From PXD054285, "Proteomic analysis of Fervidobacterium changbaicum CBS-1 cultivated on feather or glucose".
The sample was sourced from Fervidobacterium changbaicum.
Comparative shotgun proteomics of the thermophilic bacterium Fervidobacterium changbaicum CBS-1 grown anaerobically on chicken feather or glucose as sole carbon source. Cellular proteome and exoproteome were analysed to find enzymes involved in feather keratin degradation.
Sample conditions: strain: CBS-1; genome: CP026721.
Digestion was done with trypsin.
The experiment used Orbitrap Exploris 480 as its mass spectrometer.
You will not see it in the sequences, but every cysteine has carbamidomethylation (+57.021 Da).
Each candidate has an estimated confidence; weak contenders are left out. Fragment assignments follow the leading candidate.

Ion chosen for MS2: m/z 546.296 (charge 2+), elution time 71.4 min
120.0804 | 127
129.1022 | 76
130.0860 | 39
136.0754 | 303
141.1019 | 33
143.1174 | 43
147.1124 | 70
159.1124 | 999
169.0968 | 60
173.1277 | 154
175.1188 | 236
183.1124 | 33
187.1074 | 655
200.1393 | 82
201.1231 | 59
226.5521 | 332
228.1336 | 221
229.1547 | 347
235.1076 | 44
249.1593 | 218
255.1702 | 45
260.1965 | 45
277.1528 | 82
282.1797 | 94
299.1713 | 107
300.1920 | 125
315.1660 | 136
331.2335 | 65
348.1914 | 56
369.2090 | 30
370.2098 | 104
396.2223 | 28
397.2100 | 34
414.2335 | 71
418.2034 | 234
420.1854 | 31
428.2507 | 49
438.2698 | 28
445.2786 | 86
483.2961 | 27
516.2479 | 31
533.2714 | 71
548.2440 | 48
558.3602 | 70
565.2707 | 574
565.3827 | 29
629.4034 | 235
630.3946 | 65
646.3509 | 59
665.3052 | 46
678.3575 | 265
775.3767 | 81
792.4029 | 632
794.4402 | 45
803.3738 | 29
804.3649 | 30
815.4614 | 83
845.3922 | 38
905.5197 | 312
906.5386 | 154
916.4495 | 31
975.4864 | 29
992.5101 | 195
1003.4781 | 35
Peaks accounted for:
y1 175.1188
y4 418.2034
y5 565.2707
y6 678.3575
y7 792.4029
y9 992.5101
b2 187.1074
b3 300.1920
b4 414.2335
y5-NH3 548.2440
y7-NH3 775.3767
y9-NH3 975.4864
b2-H2O 169.0968
b3-H2O 282.1797
b4-H2O 396.2223
b4-NH3 397.2100
a2 159.1124
int. SI-CO 173.1277
int. SI-H2O 183.1124
int. IN-CO 200.1393
int. SI 201.1231
int. IN 228.1336
int. SIN 315.1660
int. SINI 428.2507
immonium F 120.0804
Proposed sequence: VSINIFGADR
Certainty: low
Lower-ranked matches: VSLNIFGADR (low)